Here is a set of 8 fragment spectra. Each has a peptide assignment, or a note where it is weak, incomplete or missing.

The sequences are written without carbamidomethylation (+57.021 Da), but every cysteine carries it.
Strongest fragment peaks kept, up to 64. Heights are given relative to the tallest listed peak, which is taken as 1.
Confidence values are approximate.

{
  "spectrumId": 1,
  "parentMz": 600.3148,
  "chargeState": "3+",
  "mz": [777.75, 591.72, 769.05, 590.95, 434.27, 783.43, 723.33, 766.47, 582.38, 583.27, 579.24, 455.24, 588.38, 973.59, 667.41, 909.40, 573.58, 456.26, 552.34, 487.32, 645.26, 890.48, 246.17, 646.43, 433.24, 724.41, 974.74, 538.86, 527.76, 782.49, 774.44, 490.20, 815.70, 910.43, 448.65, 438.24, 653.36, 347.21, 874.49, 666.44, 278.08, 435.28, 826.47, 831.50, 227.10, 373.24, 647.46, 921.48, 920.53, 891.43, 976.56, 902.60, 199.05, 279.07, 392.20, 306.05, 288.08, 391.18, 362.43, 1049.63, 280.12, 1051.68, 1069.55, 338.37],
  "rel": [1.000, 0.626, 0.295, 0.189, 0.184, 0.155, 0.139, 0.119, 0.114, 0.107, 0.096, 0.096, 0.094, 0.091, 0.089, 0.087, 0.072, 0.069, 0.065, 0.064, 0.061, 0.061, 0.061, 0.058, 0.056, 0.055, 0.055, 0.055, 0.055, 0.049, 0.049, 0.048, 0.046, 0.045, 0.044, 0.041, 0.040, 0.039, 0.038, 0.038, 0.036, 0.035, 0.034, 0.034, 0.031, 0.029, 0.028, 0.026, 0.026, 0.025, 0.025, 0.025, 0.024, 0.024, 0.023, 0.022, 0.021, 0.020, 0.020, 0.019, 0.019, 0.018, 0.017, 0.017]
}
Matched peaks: {"438.24": "y3 +WAR[Label:13C(6)]", "552.34": "y4 +N", "666.44": "y5 +N", "723.33": "y6 +G", "909.40": "y7 +W", "455.24": "y7^2+", "777.75": "y13^2+", "246.17": "b2 +LK[Label:2H(4)]", "890.48": "b8", "538.86": "b9^2+ +W", "774.44": "b13^2+", "724.41": "y6 M+1", "891.43": "b8 M+1", "910.43": "y7 M+1"}
Peptide: LK[Label:2H(4)]PGTM[Oxidation]IEWGNNWAR[Label:13C(6)]
Assignment confidence: 0.98
Theoretical neutral mass: 1797.9230 Da
Share of listed intensity explained: 34%
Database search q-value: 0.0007
Protein match: Protein NipSnap homolog 1 (NIPSNAP1, Q9BPW8)
Taxon: Homo sapiens
Precursor neutral mass: 1797.923 Da

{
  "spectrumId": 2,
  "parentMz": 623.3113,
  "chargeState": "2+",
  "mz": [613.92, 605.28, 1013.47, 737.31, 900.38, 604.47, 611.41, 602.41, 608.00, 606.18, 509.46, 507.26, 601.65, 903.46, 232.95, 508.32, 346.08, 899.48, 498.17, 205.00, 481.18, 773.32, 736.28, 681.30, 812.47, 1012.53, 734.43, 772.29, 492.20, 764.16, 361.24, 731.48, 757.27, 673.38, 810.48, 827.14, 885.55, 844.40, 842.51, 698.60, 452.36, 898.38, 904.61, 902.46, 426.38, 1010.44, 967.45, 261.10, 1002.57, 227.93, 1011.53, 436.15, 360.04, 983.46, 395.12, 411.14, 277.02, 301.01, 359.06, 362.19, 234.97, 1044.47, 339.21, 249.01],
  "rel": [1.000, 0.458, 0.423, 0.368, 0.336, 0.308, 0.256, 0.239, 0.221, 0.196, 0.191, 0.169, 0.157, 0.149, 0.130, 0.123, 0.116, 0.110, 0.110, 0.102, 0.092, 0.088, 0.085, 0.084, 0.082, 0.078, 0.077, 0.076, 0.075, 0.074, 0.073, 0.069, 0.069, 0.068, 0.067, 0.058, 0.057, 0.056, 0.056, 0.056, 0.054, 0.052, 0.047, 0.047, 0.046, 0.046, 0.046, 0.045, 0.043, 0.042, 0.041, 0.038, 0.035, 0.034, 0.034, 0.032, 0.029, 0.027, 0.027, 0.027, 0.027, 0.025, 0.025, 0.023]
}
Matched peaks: {"411.14": "y3 +EMK[Label:2H(4)]", "737.31": "y6 +TPQ", "900.38": "y7 +Y", "1013.47": "y8 +L", "507.26": "y8^2+", "232.95": "b2 +TM", "346.08": "b3 +L", "498.17": "y8-H2O^2+", "205.00": "a2", "481.18": "a4", "613.92": "p-H2O^2+"}
Peptide: TMLYTPQEMK[Label:2H(4)]
Assignment confidence: 0.35
Precursor neutral mass: 1244.608 Da

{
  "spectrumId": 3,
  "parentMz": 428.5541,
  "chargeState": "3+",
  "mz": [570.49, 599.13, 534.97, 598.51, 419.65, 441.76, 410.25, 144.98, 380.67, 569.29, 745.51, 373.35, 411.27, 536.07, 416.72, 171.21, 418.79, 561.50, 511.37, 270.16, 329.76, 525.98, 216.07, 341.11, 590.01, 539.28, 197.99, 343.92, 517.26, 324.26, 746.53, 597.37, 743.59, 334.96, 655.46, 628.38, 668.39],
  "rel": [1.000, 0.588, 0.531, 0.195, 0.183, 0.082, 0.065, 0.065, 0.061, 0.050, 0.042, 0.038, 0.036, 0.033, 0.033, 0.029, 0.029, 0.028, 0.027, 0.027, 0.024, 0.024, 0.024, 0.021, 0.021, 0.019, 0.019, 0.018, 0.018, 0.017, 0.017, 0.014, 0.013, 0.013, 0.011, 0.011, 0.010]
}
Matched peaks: {"511.37": "y4", "598.51": "y5 +S", "745.51": "y6 +F", "373.35": "y6^2+", "441.76": "y7^2+ +H", "534.97": "y8^2+ +W", "570.49": "y9^2+ +A", "599.13": "y10^2+ +G", "144.98": "b2 +SG", "216.07": "b3 +A", "539.28": "b5 +WH", "270.16": "b5^2+", "746.53": "y6 M+1"}
Peptide: SGAWHFSFNVK[Label:2H(4)]
Assignment confidence: 0.99
Theoretical neutral mass: 1282.6397 Da
Share of listed intensity explained: 77%
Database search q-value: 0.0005
Protein match: Band 4.1-like protein 3 (EPB41L3, Q9Y2J2)
Taxon: Homo sapiens
Precursor neutral mass: 1282.640 Da

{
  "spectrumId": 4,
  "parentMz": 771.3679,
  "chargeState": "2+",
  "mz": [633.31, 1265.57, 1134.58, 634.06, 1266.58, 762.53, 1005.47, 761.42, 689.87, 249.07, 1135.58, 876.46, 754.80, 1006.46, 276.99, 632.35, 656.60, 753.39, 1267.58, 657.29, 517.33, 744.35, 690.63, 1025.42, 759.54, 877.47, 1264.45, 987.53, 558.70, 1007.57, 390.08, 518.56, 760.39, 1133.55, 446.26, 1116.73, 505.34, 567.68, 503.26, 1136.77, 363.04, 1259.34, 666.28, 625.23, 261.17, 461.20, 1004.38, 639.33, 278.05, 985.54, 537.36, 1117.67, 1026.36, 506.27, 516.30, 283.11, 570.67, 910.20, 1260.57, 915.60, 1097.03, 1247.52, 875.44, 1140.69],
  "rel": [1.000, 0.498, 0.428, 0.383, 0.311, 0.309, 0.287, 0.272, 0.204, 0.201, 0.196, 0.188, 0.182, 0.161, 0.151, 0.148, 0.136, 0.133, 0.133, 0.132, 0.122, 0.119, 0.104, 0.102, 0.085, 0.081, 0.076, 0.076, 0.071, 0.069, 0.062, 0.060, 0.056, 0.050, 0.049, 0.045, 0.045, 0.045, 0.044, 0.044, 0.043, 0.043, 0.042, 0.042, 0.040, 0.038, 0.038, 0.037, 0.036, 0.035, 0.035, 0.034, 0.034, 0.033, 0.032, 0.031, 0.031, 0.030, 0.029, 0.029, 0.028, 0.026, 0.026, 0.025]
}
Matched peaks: {"283.11": "y2 +K[Label:2H(4)]K[Label:2H(4)]", "446.26": "y3 +Y", "517.33": "y4 +A", "632.35": "y5 +D", "761.42": "y6 +E", "876.46": "y7 +D", "1005.47": "y8 +E", "503.26": "y8^2+", "1134.58": "y9 +E", "1265.57": "y10 +M", "633.31": "y10^2+", "689.87": "y11^2+ +L", "276.99": "b2 +YL", "537.36": "b4 +ME", "666.28": "b5 +E", "910.20": "b7 +DE", "1025.42": "b8 +D", "1259.34": "b10 +AY", "744.35": "y6-NH3", "987.53": "y8-H2O", "1247.52": "y10-H2O", "390.08": "b3-H2O", "249.07": "a2", "762.53": "p-H2O^2+", "877.47": "y7 M+1", "1006.46": "y8 M+1", "1026.36": "b8 M+1", "1135.58": "y9 M+1", "1266.58": "y10 M+1"}
Peptide: YLMEEDEDAYK[Label:2H(4)]K[Label:2H(4)]
Assignment confidence: 0.99
Theoretical neutral mass: 1540.7207 Da
Share of listed intensity explained: 68%
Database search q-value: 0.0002
Protein match: Large ribosomal subunit protein uL18 (RPL5, P46777)
Taxon: Homo sapiens
Precursor neutral mass: 1540.721 Da

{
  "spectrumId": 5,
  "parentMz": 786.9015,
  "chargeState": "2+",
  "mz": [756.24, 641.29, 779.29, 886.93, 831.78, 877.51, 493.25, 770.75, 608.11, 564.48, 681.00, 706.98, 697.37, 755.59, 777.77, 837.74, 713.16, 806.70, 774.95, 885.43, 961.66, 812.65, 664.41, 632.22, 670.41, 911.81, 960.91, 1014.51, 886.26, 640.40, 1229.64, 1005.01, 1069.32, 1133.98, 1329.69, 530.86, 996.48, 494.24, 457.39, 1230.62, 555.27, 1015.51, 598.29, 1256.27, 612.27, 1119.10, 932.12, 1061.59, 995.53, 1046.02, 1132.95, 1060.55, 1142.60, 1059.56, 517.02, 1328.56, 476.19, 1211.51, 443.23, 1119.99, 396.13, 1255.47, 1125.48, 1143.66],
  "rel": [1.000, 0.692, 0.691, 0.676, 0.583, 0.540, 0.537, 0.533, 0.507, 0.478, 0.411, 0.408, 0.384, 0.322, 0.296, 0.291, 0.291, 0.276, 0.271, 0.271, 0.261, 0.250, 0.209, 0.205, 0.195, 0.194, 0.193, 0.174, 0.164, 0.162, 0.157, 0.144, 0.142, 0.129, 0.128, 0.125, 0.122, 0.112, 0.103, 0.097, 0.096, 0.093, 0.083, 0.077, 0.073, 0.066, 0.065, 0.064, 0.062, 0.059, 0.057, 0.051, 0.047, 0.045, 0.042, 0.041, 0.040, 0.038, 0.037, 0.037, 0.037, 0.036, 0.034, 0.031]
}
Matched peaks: {"641.29": "y5", "961.66": "y8 +TGR[Label:13C(6)]", "612.27": "b5", "777.77": "p-H2O^2+"}
Peptide: M[Oxidation]R[Label:13C(6)]AACTGR[Label:13C(6)]TEYPK[Label:2H(4)]
Assignment confidence: 0.15
Also possible: LESVGSGM[Oxidation]LDHRVR selected as M+1 (prob. 0.10)
Precursor neutral mass: 1571.788 Da

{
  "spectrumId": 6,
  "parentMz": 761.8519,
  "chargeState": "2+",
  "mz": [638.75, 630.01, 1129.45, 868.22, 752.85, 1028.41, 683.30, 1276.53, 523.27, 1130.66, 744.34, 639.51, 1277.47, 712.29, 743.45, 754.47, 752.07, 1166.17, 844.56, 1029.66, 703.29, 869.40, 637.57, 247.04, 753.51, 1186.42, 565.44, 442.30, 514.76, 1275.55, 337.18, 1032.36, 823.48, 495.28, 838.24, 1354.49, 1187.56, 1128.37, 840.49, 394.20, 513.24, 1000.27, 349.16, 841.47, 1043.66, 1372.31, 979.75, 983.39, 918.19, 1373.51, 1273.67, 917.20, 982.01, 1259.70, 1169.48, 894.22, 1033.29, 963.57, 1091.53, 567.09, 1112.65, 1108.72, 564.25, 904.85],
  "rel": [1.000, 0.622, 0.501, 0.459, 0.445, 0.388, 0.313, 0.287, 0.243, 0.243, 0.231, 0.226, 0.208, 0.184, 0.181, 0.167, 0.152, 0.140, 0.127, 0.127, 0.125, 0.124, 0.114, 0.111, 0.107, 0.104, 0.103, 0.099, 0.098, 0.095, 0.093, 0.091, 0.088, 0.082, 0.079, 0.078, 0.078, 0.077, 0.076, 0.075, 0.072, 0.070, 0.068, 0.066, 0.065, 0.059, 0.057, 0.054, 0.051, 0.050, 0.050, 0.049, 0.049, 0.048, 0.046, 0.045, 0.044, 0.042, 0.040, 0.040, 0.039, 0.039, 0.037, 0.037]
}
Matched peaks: {"337.18": "y3 +SVK[Label:2H(4)]", "523.27": "y5 +GE", "683.30": "y6 +C", "754.47": "y7 +A", "868.22": "y8 +N", "1028.41": "y9 +C", "514.76": "y9^2+", "1129.45": "y10 +T", "565.44": "y10^2+", "1276.53": "y11 +F", "638.75": "y11^2+", "712.29": "y12^2+ +F", "247.04": "b2 +VF", "394.20": "b3 +F", "495.28": "b4 +T", "840.49": "b7 +CNA", "1000.27": "b8 +C", "1186.42": "b10 +GE", "630.01": "y11-H2O^2+", "703.29": "y12-H2O^2+", "983.39": "b8-NH3", "1169.48": "b10-NH3", "1354.49": "b12-H2O", "752.85": "p-H2O^2+", "869.40": "y8 M+1", "1187.56": "b10 M+1", "1277.47": "y11 M+1"}
Peptide: VFFTCNACGESVK[Label:2H(4)]
Assignment confidence: 0.99
Theoretical neutral mass: 1521.6894 Da
Share of listed intensity explained: 66%
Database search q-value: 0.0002
Protein match: Cell growth-regulating nucleolar protein (LYAR, Q9NX58)
Taxon: Homo sapiens
Precursor neutral mass: 1521.689 Da

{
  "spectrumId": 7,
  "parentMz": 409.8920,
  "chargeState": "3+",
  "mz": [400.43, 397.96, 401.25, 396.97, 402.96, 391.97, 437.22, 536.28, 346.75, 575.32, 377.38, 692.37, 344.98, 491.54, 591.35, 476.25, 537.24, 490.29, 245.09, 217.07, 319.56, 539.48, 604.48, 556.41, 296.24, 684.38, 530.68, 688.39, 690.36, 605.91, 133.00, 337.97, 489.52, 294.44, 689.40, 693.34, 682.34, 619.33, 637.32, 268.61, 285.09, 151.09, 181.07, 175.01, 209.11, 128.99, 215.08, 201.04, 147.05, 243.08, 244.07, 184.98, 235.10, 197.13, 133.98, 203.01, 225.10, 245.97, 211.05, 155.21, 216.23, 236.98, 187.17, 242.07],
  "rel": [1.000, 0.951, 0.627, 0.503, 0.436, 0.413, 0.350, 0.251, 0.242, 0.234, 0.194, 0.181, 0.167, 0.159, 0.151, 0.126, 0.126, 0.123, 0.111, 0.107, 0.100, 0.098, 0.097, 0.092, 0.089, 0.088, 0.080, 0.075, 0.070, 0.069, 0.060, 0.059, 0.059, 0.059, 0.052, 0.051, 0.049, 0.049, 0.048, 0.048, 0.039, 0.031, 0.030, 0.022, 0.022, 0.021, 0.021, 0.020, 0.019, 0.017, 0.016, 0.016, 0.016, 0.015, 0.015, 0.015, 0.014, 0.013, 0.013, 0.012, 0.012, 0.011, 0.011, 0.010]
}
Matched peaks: {"151.09": "y1 +K[Label:2H(4)]", "490.29": "y4 +TTH", "591.35": "y5 +T", "692.37": "y6 +T", "346.75": "y6^2+", "209.11": "b2 +HA", "437.22": "b4 +DI", "536.28": "b5 +V", "268.61": "b5^2+", "637.32": "b6 +T", "319.56": "b6^2+", "539.48": "b10^2+", "619.33": "b6-H2O", "181.07": "a2", "693.34": "y6 M+1"}
Peptide: HADIVTTTTHK[Label:2H(4)]
Assignment confidence: 0.95
Theoretical neutral mass: 1226.6557 Da
Share of listed intensity explained: 21%
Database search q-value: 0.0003
Protein match: Serine hydroxymethyltransferase, mitochondrial (SHMT2, P34897)
Taxon: Homo sapiens
Precursor neutral mass: 1226.654 Da

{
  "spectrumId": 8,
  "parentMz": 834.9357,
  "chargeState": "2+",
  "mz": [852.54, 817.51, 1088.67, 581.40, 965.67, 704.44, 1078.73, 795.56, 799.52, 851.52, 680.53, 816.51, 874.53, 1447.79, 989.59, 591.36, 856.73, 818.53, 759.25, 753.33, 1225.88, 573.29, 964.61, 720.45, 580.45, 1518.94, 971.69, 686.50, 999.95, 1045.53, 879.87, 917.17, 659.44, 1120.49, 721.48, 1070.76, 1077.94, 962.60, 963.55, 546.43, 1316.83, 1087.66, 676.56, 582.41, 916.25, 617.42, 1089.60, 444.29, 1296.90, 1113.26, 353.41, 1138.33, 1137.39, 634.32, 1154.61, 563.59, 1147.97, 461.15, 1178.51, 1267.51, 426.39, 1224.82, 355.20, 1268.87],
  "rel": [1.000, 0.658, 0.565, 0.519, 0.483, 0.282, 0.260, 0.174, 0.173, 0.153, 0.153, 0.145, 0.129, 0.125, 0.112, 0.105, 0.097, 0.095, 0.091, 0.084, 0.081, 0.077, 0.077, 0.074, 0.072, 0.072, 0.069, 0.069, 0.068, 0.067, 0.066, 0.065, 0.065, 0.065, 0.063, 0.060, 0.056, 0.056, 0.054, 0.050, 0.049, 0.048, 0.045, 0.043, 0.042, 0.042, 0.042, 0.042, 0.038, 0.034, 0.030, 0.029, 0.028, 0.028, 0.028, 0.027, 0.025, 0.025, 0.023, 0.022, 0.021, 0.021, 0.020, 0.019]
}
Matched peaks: {"353.41": "y3 +MAK[Label:2H(4)]", "581.40": "y5 +PM", "680.53": "y6 +V", "795.56": "y7 +D", "852.54": "y8 +G", "965.67": "y9 +L", "1078.73": "y10 +I", "1225.88": "y11 +F", "1296.90": "y12 +A", "444.29": "b5", "591.36": "b6 +F", "704.44": "b7 +I", "817.51": "b8 +L", "874.53": "b9 +G", "989.59": "b10 +D", "1088.67": "b11 +V", "1316.83": "b13 +PM", "1447.79": "b14 +M", "1518.94": "b15 +A", "355.20": "b4-H2O", "426.39": "b5-H2O", "573.29": "b6-H2O", "686.50": "b7-H2O", "799.52": "b8-H2O", "971.69": "b10-H2O", "1070.76": "b11-H2O", "676.56": "a7", "582.41": "y5 M+1", "818.53": "b8 M+1", "1089.60": "b11 M+1"}
Peptide: SGVEAFILGDVPMMAK[Label:2H(4)]
Assignment confidence: 0.99
Theoretical neutral mass: 1667.8565 Da
Share of listed intensity explained: 75%
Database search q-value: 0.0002
Protein match: Sorting nexin-33 (SNX33, Q8WV41)
Taxon: Homo sapiens
Precursor neutral mass: 1667.857 Da

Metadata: The sample material stems from Homo sapiens. The peptides come from proteins digested with trypsin. The peptides were measured on LTQ Orbitrap Elite. MS2 resolution: low (0.5 m/z tolerance).